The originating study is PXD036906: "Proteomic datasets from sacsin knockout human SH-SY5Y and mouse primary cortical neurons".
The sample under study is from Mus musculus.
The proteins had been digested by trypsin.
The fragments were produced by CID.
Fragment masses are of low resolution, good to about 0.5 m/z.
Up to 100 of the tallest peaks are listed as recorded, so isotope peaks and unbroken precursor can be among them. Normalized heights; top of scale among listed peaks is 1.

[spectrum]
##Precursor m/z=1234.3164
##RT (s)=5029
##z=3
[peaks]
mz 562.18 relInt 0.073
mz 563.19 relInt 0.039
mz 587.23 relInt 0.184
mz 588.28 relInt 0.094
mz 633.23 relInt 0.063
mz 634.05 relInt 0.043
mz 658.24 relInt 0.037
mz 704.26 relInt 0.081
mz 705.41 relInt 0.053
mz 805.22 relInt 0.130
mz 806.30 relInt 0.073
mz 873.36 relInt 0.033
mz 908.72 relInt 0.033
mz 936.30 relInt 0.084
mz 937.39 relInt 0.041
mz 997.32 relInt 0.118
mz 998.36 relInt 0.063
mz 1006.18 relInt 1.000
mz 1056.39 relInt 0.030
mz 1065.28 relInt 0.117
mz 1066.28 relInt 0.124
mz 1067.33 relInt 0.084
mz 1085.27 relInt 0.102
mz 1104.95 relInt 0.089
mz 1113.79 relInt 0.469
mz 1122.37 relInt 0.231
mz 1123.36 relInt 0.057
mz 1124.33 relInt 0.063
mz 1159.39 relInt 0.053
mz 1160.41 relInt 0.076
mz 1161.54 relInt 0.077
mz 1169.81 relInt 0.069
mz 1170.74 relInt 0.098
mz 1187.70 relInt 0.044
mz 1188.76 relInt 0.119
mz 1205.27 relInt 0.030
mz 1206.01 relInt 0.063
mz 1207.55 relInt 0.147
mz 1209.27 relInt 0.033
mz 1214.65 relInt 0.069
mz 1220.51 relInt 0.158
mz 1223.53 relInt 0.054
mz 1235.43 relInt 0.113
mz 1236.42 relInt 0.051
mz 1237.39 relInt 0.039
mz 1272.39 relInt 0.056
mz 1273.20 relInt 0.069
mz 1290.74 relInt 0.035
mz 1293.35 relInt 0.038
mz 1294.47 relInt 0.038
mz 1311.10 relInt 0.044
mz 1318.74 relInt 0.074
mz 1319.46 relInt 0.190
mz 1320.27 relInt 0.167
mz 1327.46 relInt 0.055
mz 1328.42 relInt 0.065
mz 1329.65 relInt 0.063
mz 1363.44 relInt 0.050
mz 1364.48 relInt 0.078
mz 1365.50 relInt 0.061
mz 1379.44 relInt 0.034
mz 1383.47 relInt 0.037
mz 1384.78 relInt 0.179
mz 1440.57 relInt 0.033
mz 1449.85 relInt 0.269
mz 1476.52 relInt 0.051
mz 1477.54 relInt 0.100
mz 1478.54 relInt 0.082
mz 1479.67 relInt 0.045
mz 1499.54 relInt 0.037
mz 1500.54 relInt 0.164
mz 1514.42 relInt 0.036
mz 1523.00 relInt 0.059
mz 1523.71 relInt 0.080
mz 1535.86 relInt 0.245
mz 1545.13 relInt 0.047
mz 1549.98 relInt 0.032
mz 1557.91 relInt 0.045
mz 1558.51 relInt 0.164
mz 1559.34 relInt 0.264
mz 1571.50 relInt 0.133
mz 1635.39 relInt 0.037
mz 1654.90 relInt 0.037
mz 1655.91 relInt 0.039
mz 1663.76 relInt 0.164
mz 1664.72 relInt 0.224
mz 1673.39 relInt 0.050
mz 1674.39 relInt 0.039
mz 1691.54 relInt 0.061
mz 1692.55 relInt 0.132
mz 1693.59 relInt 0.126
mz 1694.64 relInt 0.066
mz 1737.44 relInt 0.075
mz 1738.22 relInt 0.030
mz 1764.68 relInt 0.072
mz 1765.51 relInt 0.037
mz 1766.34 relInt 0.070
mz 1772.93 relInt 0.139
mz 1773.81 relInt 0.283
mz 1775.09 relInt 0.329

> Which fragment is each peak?
b3 562.18, y3 587.23, y3 M+1 588.28, b4 633.23, y4 658.24, b5 704.26, y5 or b6 805.22, b7 936.30, b7 M+1 937.39, b8 1065.28, b9 1122.37, b9 M+1 1123.36, y9 1159.39, b22 2+ 1187.70, a10 1207.55, y25 2+ 1318.74, y11 1327.46, b12 1363.44, b13 1476.52, b32 2+ or a16 1663.76

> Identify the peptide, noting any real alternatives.
[TMT6plex]-FGQAATMEGIGAIGGTPPAFNRPAPGAEFAPNK[TMT6plex]
Assignment confidence: 99%

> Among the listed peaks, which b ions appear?
b3, b4, b5, b7, b8, b9, b12, b13 and b22.